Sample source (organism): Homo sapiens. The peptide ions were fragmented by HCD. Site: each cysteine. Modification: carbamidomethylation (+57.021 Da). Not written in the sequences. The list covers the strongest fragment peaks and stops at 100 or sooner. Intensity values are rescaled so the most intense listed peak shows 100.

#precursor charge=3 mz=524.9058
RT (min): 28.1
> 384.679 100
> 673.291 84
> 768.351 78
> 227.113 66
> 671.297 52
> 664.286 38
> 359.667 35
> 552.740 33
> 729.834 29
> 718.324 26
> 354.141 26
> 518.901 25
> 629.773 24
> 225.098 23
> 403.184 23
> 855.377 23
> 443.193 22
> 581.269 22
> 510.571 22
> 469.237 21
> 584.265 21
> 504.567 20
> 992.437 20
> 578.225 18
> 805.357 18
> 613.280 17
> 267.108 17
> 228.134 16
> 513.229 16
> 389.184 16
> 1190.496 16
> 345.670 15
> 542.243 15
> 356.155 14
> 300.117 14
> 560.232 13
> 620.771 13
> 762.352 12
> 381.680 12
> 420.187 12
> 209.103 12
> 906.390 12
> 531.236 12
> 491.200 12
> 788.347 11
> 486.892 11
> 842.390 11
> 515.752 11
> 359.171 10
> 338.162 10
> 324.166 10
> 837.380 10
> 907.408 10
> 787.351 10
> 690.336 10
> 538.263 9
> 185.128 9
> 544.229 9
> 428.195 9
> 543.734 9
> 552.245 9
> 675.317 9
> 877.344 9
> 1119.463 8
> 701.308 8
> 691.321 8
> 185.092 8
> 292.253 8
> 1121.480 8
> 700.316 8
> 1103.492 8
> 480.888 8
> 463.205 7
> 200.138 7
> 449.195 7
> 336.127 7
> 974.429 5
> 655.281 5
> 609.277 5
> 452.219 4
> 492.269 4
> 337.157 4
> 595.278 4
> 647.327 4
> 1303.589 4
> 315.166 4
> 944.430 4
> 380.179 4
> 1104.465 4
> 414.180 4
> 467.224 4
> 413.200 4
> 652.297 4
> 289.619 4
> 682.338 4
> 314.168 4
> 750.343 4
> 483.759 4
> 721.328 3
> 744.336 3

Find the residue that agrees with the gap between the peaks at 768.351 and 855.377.
Measured gap 87.026 versus residue mass 87.032: a match to serine (S).

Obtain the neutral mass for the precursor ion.
The expression (m/z − 1.00728) × 3 evaluates to 1571.696 Da.

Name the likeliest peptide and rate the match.
1) [Carbamyl]-AISHEHSPSDLEAH	almost certain, 99%

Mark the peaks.
384.679 → y7++
673.291 → y12++
768.351 → y7
227.113 → y2
671.297 → y6
664.286 → y12-H2O++
359.667 → b6++
552.740 → b10++
729.834 → y13++
718.324 → b6
354.141 → internal SHE
518.901 → parent-H2O+++
629.773 → y11++
225.098 → internal SH
403.184 → b7++
855.377 → y8
581.269 → b5
469.237 → y4
584.265 → y5
992.437 → y9
805.357 → b7
613.280 → internal PSDLEA
267.108 → internal HE
228.134 → b2
542.243 → internal PSDLE
356.155 → y3
300.117 → internal PSD
620.771 → y11-H2O++
420.187 → y11+++
209.103 → y2-H2O
491.200 → internal SHEH
486.892 → y13+++
837.380 → y8-H2O
787.351 → b7-H2O
428.195 → y8++
543.734 → b10-H2O++
552.245 → y10-H2O++
185.092 → internal SP
1121.480 → y10
700.316 → b6-H2O
200.138 → a2
449.195 → y12+++
336.127 → internal SHE-H2O
974.429 → y9-H2O
609.277 → b11++
452.219 → b4
315.166 → b3
1104.465 → b10
467.224 → internal ISHE
413.200 → internal PSDL
314.168 → internal LEA
750.343 → y7-H2O